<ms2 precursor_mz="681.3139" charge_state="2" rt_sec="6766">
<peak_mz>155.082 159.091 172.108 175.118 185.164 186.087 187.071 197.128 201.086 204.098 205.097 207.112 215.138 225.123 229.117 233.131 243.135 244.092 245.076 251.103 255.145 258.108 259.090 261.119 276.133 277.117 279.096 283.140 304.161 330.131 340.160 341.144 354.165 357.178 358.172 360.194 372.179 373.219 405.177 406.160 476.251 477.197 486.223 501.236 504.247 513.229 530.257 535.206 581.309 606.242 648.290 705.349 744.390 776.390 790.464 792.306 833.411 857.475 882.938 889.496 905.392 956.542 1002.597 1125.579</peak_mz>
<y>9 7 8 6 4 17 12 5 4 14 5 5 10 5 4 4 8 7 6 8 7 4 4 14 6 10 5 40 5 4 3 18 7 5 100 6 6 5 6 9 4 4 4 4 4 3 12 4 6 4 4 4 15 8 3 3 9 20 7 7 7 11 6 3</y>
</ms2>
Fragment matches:
y4: 358.172
PGQ internal: 283.140
y4-NH3: 341.144
y2-H2O: 186.087
y2: 204.098
y3: 261.119
y2-NH3: 187.071
a2: 215.138
EFE internal: 406.160
b2: 243.135
y3-NH3: 244.092
b3-H2O: 354.165
b8: 905.392
b3: 372.179
b2-H2O: 225.123
EAGV internal: 357.178
EAG internal: 258.108
EFEE internal: 535.206
EEA internal: 330.131
b5: 648.290
FEEA internal: 477.197
b4-H2O: 501.236
y4-H2O: 340.160
Putative peptide: EIEFEEAGVPGQG (secure)
Formula: C59H88N14O23
Monoisotopic mass: 1360.6147 Da
Explained intensity: 54%
Backbone bonds with an ion: 7 of 12
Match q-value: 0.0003
Termini: one end was not made by the enzyme

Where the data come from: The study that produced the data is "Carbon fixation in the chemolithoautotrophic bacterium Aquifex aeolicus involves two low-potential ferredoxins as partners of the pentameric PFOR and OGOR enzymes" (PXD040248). The specimen is from Aquifex aeolicus. Conditions of this sample: strain: VF5; material: cells; medium: SME mineral medium with thiosulfate under H2/CO2; time: late exponential phase; extract: total protein extract (5% SDS), S-Trap digestion. Proteolysis was carried out with trypsin. Precursors were fragmented using HCD; instrument: Q Exactive.